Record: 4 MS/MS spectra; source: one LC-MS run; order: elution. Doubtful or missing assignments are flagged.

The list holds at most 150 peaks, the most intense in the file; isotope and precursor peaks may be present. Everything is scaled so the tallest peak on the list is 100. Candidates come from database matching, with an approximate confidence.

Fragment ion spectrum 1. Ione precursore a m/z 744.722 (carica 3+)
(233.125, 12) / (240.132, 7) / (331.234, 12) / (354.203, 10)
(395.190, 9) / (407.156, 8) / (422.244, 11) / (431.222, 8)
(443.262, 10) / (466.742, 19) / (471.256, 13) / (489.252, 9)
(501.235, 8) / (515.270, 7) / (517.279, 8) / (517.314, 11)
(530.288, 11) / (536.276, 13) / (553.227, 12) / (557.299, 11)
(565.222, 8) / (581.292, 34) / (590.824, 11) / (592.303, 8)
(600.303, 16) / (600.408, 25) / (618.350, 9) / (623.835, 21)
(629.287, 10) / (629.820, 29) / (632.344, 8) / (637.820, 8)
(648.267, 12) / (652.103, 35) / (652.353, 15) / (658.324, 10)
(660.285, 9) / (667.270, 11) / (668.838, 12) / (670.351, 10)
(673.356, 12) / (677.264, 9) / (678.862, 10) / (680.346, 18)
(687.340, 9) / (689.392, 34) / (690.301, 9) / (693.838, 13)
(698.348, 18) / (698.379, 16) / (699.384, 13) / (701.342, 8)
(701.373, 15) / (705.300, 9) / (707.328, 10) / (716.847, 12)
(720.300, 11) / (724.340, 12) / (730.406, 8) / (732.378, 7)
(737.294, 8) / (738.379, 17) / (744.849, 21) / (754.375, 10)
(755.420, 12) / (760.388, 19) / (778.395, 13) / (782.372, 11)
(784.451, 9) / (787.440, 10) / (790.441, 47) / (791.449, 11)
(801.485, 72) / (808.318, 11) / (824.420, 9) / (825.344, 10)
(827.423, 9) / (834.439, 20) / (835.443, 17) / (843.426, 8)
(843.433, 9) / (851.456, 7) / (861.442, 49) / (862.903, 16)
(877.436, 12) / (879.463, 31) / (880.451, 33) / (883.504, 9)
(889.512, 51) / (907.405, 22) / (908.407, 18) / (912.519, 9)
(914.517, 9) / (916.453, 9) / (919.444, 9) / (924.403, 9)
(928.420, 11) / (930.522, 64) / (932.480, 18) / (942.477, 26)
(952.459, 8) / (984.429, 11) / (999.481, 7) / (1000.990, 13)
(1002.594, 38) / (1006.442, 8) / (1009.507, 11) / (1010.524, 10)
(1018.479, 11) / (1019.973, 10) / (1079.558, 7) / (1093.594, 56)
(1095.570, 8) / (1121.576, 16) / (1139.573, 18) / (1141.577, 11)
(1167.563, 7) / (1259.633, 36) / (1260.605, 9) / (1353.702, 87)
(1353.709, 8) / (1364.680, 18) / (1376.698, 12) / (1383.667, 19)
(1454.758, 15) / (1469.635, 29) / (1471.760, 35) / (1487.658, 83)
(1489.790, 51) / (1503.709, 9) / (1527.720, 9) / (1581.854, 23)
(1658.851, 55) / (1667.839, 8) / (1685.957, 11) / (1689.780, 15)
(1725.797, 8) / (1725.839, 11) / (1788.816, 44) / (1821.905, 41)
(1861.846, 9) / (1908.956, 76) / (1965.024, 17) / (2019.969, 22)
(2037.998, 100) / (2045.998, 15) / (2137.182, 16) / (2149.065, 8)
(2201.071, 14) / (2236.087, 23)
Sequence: SKQVSFTTPYYENSAVVIAK
Assignment confidence: 90%
Bond coverage: 9 of 19
Protein match: ABC transporter arginine-binding protein 1 (artJ, P30860)
Location: 95-114
Protein's organism: Escherichia coli
Peaks accounted for:
m/z 331.234: y3
m/z 407.156: int(YEN)
m/z 431.222: b8-H2O++
m/z 443.262: b4
m/z 530.288: b5
m/z 553.227: int(PYYE)
m/z 600.408: y6
m/z 667.270: int(PYYEN)
m/z 668.838: y12-NH3++
m/z 707.328: b12-H2O++
m/z 760.388: b7-H2O
m/z 778.395: b7
m/z 784.451: y8-NH3
m/z 801.485: y8
m/z 843.426: y15-NH3++
m/z 861.442: b8-H2O
m/z 879.463: b8
m/z 912.519: y9-H2O
m/z 930.522: y9
m/z 942.477: b17-H2O++
m/z 999.481: b18-NH3++
m/z 1093.594: y10
m/z 1121.576: b10-H2O
m/z 1139.573: b10
m/z 1353.702: y12
m/z 1454.758: y13
m/z 1527.720: b13-H2O
Probably co-isolated: GETQALVTATLGTAR (2+), giving b6 600.303, y7 689.392, y8 790.441, y9 889.512, y10 1002.594

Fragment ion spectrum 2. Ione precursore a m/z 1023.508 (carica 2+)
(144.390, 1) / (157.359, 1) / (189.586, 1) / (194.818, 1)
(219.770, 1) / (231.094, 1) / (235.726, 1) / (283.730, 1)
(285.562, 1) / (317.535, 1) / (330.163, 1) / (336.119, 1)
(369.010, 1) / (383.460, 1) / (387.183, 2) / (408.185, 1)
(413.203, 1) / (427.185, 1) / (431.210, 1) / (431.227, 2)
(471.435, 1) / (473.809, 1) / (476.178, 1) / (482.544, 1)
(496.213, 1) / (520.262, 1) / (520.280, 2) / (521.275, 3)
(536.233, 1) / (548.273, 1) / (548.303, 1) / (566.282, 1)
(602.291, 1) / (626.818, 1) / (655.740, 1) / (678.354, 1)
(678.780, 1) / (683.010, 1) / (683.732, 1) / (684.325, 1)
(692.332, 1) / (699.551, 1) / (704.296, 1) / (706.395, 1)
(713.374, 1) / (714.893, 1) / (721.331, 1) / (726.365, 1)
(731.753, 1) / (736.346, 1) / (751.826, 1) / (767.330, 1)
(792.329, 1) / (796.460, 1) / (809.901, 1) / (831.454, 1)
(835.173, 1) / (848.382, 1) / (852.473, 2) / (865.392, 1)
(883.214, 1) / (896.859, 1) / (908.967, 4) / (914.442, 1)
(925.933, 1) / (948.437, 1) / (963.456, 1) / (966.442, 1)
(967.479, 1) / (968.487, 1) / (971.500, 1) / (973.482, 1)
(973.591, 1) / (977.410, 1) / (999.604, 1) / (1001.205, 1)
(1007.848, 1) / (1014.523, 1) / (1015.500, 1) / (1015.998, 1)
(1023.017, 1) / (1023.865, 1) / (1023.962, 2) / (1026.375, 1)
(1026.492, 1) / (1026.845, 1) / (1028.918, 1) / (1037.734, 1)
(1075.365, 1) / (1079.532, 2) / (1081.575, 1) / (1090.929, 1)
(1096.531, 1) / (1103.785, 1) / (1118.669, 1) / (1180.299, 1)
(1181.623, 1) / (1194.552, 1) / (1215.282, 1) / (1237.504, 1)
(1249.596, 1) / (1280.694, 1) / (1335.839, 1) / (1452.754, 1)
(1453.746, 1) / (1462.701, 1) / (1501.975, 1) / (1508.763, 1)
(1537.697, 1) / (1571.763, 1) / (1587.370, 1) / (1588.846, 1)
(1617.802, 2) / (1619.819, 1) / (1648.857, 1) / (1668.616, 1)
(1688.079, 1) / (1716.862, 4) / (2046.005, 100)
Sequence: TEVTYGDVTLDFGKPFEK
Assignment confidence: 90%
Bond coverage: 10 of 17
Protein match: Lysine--tRNA ligase (lysS, Q8XD57)
Location: 309-326
Protein's organism: Escherichia coli
Peaks accounted for:
m/z 231.094: b2
m/z 330.163: b3
m/z 413.203: b4-H2O
m/z 431.210: b4
m/z 520.280: y4
m/z 852.473: y7
m/z 865.392: b8
m/z 948.437: b9-H2O
m/z 966.442: b9
m/z 967.479: y8
m/z 968.487: y8 13C
m/z 1014.523: precursor-H2O++
m/z 1079.532: b10
m/z 1181.623: y10
m/z 1194.552: b11
m/z 1280.694: y11
m/z 1452.754: y13
m/z 1453.746: y13 13C
m/z 1716.862: y15
m/z 2046.005: precursor

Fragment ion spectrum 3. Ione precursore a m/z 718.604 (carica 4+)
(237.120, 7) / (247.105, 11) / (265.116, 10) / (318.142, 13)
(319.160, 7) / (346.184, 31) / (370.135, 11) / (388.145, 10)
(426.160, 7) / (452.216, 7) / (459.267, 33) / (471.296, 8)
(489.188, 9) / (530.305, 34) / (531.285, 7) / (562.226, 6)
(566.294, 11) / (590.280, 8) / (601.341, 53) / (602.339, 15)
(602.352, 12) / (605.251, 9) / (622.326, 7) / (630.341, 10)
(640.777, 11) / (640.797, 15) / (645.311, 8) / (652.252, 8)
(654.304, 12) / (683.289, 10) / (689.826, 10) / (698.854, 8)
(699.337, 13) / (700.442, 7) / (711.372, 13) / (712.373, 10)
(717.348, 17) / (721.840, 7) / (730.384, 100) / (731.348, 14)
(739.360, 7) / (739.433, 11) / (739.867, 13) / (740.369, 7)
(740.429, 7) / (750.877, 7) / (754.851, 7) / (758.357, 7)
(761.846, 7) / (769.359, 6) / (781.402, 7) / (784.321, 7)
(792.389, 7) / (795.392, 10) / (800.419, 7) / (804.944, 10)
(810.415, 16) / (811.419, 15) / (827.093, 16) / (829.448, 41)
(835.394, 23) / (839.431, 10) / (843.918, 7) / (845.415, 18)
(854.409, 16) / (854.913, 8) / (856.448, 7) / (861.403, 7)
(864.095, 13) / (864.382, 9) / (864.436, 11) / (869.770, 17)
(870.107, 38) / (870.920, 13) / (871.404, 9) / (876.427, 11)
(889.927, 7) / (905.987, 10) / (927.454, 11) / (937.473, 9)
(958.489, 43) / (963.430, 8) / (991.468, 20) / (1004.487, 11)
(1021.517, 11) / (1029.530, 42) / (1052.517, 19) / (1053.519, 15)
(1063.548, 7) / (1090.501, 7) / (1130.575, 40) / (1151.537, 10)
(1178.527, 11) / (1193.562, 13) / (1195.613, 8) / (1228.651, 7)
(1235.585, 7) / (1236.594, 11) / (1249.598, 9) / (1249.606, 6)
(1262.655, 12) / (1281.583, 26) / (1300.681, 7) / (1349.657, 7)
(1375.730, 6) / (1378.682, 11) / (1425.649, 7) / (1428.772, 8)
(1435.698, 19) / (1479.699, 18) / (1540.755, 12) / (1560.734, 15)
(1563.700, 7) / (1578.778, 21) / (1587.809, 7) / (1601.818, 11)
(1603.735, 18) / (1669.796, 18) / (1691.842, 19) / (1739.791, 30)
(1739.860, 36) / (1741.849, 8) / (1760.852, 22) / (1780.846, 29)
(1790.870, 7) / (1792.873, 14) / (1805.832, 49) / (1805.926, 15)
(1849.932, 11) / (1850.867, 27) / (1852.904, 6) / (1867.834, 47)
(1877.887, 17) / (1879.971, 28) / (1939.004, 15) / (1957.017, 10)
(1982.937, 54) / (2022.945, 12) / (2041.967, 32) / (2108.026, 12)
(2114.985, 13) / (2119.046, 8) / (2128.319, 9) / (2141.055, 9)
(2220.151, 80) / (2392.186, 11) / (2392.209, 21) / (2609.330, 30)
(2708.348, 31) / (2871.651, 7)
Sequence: YTAGSGDPLEHESVKAVTAEVEAALGNR
Assignment confidence: 99%
Bond coverage: 16 of 27
Protein match: Phosphoglucosamine mutase (glmM, P31120)
Location: 378-405
Protein's organism: Escherichia coli
Peaks accounted for:
m/z 237.120: a2
m/z 247.105: b2-H2O
m/z 265.116: b2
m/z 318.142: b3-H2O
m/z 346.184: y3
m/z 459.267: y4
m/z 530.305: y5
m/z 601.341: y6
m/z 652.252: b7
m/z 730.384: y7
m/z 827.093: y24+++
m/z 829.448: y8
m/z 869.770: y26+++
m/z 870.107: y26+++ 13C
m/z 958.489: y9
m/z 1029.530: y10
m/z 1130.575: y11
m/z 1300.681: y13
m/z 1425.649: b14-H2O
m/z 1428.772: y14
m/z 1741.849: b17
m/z 2220.151: y21
m/z 2392.209: y23
m/z 2708.348: y27

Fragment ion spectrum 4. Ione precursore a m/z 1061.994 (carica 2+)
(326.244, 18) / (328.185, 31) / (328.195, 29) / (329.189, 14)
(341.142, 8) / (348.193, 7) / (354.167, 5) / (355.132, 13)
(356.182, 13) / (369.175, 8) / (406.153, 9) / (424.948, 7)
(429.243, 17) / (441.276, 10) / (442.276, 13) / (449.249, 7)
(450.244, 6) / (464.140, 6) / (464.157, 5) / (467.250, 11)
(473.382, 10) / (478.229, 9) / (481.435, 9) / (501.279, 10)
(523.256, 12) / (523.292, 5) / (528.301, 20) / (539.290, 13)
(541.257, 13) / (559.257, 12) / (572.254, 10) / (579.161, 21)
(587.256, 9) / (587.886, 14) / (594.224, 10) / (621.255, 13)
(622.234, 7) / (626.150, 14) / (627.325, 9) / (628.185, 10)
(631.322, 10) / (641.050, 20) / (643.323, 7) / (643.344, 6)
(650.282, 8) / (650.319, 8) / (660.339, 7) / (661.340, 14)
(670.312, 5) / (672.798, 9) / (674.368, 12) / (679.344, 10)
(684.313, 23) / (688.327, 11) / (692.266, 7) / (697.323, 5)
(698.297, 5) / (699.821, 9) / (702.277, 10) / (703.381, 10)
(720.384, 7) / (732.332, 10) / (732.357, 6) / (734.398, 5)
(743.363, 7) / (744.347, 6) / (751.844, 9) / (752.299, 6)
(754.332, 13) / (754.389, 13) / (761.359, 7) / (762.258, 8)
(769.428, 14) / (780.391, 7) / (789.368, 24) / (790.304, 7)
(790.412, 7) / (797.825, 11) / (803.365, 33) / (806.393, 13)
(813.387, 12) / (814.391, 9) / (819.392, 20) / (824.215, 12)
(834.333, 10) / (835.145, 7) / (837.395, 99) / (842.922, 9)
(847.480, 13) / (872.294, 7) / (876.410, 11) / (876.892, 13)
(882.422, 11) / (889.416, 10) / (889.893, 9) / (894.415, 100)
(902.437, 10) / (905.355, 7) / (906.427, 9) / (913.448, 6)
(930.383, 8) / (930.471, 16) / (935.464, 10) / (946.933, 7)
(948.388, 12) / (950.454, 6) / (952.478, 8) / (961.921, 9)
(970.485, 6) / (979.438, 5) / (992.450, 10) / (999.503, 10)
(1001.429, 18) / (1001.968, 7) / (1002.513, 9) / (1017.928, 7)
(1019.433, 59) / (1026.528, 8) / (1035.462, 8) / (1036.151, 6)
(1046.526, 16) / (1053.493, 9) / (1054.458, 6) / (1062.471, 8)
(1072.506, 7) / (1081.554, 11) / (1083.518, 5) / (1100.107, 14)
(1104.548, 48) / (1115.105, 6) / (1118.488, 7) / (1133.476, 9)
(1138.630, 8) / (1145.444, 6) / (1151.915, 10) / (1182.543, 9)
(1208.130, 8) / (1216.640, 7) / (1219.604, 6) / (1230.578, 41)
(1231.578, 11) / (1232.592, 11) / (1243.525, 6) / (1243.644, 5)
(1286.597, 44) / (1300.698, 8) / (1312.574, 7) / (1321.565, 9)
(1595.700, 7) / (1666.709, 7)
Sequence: NDKSDKTDDYDIEIAPQR
Assignment confidence: 60%
Lower-ranked matches: anything else (40%)
Peaks accounted for:
m/z 341.142: b3-NH3
m/z 670.312: b6-H2O
m/z 688.327: b6
m/z 789.368: b7
m/z 1001.429: b9-H2O
m/z 1019.433: b9
m/z 1053.493: precursor-NH3++
m/z 1104.548: y9
m/z 1219.604: y10

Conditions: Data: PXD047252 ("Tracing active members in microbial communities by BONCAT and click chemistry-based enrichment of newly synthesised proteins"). Species listed for the study: Saccharomyces cerevisiae and Escherichia coli str. K-12 substr. W3110. The study develops a workflow to enrich newly synthesised proteins labelled by BONCAT (azidohomoalanine) using click chemistry and streptavidin affinity capture for metaproteomics. It was tested on a mixture of AHA-labelled E. coli shifted from glucose to lactose and unlabelled yeast. It was then applied to a laboratory biogas reactor community shifted from glucose to ethanol. Ball-mill lysis, acetone or methanol/chloroform protein extraction, click-chemistry biotin tagging, enrichment on amino acid-blocked streptavidin beads with DTT elution, FASP tryptic digestion; nanoLC timsTOF Pro in PASEF mode. Proteins were digested with trypsin. The instrument in this experiment was Bruker Daltonics timsTOF series.